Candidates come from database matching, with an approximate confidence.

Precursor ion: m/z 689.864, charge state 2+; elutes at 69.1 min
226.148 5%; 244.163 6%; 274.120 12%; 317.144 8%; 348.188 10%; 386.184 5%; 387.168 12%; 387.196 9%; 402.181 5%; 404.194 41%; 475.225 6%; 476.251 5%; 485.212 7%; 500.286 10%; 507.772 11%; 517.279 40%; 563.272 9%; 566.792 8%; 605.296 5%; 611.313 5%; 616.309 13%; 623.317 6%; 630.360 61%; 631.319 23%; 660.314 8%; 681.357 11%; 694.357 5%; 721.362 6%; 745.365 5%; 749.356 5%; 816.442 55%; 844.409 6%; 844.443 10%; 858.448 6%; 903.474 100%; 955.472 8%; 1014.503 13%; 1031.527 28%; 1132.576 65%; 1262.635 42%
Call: VFTQSWLLC(+57.02)PK
Est. probability: 0.99
Mods: carbamidomethylation on C9
Chemical formula: C65H99N15O16S
Calculated mass: 1377.7115 Da
Protein match: Alpha-2-macroglobulin-like (LOC113057408, A0A6P6LA25)
Residues: 916-926
Observed mass: 1377.713 Da
Explained peaks:
244.163  y2
274.120  internal LC(+57.02)
317.144  internal TQS
348.188  b3
386.184  y3-H2O
387.168  y3-NH3
404.194  y3
476.251  b4
500.286  internal SWLL
517.279  y4
563.272  b5
566.792  y9++
630.360  y5
631.319  y10-H2O++
681.357  precursor-NH3++
721.362  a6
749.356  b6
816.442  y6
844.443  b7-H2O
903.474  y7
1014.503  y8-NH3
1031.527  y8
1132.576  y9
1262.635  y10-NH3

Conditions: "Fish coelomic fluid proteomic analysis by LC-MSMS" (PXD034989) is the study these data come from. The protease here was trypsin. The data come from timsTOF Pro.